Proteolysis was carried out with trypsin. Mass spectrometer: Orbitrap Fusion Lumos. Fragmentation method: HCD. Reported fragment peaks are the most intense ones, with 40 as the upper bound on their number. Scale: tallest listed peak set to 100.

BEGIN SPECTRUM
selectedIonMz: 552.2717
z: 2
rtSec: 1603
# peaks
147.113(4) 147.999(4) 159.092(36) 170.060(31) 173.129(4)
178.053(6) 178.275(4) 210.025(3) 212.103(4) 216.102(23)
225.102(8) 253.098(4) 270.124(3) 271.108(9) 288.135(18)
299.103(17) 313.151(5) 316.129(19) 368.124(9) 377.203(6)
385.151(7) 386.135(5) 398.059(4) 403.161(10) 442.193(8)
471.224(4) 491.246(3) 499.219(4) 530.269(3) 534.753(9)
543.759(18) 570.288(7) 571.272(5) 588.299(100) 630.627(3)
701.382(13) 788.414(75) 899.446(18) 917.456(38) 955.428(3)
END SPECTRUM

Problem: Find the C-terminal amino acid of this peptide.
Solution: Lysine, K.

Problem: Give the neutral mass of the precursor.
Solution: In daltons, 1102.529, from (m/z − 1.00728) × 2.

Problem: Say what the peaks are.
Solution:
  147.113 y(1)
  159.092 immonium W
  212.103 internal-PN
  288.135 a(2)
  313.151 internal-PNT
  316.129 b(2)
  377.203 y(3)
  385.151 b(3)-H2O
  403.161 b(3)
  442.193 internal-PNTE
  491.246 y(4)
  543.759 precursor-NH3^2
  570.288 y(5)-H2O
  571.272 y(5)-NH3
  588.299 y(5)
  701.382 y(6)
  788.414 y(7)
  899.446 y(8)-H2O
  917.456 y(8)

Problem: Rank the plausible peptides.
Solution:
#1 WESIPNTEK, probability 99%

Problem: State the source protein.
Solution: Zinc finger protein 655 (ZNF655, Q8N720, Homo sapiens), residues 202 to 210.

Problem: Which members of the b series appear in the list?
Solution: b2 and b3.

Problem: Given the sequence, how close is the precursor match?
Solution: -0.6 ppm, based on a calculated m/z of 552.2720.

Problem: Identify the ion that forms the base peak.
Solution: At m/z 588.299: y(5), corresponding to the last 5 residues (PNTEK), charge 1+.